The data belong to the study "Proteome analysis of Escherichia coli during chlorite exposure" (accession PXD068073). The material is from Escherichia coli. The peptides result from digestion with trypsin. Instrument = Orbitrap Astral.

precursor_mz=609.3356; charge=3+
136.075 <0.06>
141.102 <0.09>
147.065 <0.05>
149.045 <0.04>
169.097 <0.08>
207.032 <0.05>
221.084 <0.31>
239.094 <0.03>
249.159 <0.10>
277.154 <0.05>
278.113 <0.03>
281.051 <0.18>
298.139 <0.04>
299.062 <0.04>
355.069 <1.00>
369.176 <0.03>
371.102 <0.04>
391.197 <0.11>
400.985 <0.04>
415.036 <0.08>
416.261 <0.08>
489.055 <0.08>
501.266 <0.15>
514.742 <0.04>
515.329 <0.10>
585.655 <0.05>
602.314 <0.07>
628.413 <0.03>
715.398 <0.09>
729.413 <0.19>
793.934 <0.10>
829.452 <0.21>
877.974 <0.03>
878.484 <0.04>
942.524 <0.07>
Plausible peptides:
1. APAEPQRYDAVLVAIGR 99%
Modifications: none
Molecular formula: C81H132N24O24
Calculated mass: 1824.9846 Da
Precursor error: +0.2 ppm
Bond coverage: 8 of 16
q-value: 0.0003
Source protein: Dihydrolipoyl dehydrogenase (lpdA, P0A9P2)
Species: Escherichia coli
Peak assignments:
immonium Y	136.075
a2	141.102
b2	169.097
PAE internal	298.139
b4	369.176
y4	416.261
b9^2	514.742
y5	515.329
y16^3	585.655
y6	628.413
y13^2	729.413
y14^2	793.934
y15^2	829.452
y16^2	877.974
y16^2+i	878.484
Probable second peptide in the scan: IYNILTPEQK, 2+, precursor 609.84. Ions: b2 277.154, b3 391.197, y4 501.266, y5 602.314, y6 715.398, y8 942.524